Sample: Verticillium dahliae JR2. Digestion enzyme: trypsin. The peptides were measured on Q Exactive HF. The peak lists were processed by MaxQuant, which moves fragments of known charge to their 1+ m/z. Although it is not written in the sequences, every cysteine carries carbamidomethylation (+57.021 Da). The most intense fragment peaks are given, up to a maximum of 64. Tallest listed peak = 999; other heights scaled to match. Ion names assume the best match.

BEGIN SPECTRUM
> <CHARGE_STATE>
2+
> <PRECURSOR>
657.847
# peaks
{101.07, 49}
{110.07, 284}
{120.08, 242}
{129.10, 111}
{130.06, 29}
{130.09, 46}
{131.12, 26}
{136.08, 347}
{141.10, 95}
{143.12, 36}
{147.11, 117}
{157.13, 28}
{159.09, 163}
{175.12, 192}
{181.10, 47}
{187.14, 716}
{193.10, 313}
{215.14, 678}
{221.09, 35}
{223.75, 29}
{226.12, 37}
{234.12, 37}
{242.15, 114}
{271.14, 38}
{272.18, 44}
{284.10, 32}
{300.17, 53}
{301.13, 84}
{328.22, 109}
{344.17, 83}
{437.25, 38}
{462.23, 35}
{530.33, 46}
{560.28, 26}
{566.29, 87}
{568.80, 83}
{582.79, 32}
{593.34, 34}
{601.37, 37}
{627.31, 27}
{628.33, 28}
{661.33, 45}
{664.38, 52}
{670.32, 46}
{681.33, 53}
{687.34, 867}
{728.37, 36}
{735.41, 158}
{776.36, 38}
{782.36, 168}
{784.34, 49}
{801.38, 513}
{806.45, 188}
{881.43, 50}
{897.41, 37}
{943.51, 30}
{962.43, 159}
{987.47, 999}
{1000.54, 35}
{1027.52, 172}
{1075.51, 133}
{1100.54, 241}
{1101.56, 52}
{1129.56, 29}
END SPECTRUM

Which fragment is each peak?
y1 (175.12), y4 (462.23), y6 (687.34), y6++ (344.17), y7 (801.38), y8 (987.47), y9 (1100.54), b2 (215.14), b3 (328.22), y6-NH3 (670.32), a2 (187.14), internal PQ (226.12), internal IW-CO (272.18), internal IW (300.17), internal WN (301.13), imm Q (101.07), imm W (159.09)

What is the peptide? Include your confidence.
TLIWNPQTGER
P(correct): 90%

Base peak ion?
The annotation at m/z 987.47 is y8, which stands for the last 8 residues (WNPQTGER), charge 1+.